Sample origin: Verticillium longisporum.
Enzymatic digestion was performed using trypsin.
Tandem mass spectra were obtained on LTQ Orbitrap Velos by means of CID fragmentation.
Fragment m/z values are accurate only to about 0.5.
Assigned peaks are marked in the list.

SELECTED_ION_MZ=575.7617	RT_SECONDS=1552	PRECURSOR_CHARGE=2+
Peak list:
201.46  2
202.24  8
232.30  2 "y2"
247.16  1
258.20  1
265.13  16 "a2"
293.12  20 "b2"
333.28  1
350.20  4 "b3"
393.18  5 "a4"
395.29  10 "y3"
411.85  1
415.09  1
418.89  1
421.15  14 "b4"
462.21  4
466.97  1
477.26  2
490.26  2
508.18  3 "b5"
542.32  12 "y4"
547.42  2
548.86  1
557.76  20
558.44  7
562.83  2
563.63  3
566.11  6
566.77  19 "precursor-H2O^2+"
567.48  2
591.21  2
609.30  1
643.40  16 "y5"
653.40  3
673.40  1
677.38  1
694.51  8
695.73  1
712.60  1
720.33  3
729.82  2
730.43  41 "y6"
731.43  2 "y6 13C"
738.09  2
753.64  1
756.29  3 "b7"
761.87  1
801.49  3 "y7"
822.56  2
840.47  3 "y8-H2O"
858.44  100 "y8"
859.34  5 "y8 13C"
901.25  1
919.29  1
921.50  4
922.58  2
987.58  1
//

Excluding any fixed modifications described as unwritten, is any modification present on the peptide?
No.

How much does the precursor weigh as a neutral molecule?
By the relation M = (m/z − 1.00728) × 2, M is 1149.509 Da.

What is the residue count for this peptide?
10 residues in total.

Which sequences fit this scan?
YEGASTFYGR
Reliability: very high
Lower-ranked matches: none close

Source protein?
Neutral ceramidase (BN1723_012101, A0A0G4LEG4), residues 784 to 793; the same sequence is also encoded elsewhere (other genes: 4).

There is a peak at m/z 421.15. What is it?
The ion observed at m/z 421.15 is b4. It represents the first 4 residues (YEGA), charge 1+.

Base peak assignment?
m/z 858.44 is identified as y8, representing the last 8 residues (GASTFYGR), charge 1+.

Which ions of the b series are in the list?
b2, b3, b4, b5 and b7.